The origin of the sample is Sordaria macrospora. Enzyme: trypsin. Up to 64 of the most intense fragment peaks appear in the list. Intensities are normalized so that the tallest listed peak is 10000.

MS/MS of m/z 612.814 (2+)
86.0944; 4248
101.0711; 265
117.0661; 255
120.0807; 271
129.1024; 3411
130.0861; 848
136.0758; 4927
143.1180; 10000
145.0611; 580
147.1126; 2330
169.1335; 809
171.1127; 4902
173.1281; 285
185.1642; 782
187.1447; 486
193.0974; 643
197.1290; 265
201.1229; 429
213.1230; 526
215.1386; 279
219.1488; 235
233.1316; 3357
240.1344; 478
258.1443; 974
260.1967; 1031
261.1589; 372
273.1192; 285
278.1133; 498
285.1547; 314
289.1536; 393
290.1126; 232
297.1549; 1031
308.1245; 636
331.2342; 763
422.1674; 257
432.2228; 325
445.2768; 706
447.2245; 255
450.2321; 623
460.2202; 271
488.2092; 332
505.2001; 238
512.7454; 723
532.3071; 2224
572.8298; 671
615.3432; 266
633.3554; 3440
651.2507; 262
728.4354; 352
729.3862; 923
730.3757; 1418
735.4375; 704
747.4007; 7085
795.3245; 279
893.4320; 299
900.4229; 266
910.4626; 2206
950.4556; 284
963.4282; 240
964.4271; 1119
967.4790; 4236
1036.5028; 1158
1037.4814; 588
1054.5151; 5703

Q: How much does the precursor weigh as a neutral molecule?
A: 1223.613 Da, which is the difference m/z − 1.00728 multiplied by 2.

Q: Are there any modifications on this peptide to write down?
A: No modifications to list.

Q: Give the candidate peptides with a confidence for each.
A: GLSGYNTSNALK
Match probability: 99%

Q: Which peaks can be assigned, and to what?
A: 86.0944 L/I immonium, 117.0661 SG-CO internal, 129.1024 y1-H2O, 130.0861 y1-NH3, 136.0758 Y immonium, 143.1180 a2, 145.0611 SG internal, 147.1126 y1, 171.1127 b2, 173.1281 LS-CO internal, 201.1229 LS internal, 240.1344 b3-H2O, 258.1443 b3, 260.1967 y2, 273.1192 SNA internal, 278.1133 YN internal, 290.1126 SGY-H2O internal, 297.1549 b4-H2O, 308.1245 SGY internal, 331.2342 y3, 422.1674 SGYN internal, 445.2768 y4, 447.2245 y8-NH3²⁺, 460.2202 b5-H2O, 532.3071 y5, 615.3432 y6-H2O, 633.3554 y6, 729.3862 y7-H2O, 730.3757 y7-NH3, 747.4007 y7, 893.4320 y8-NH3, 910.4626 y8, 950.4556 y9-NH3, 967.4790 y9, 1036.5028 y10-H2O, 1037.4814 y10-NH3, 1054.5151 y10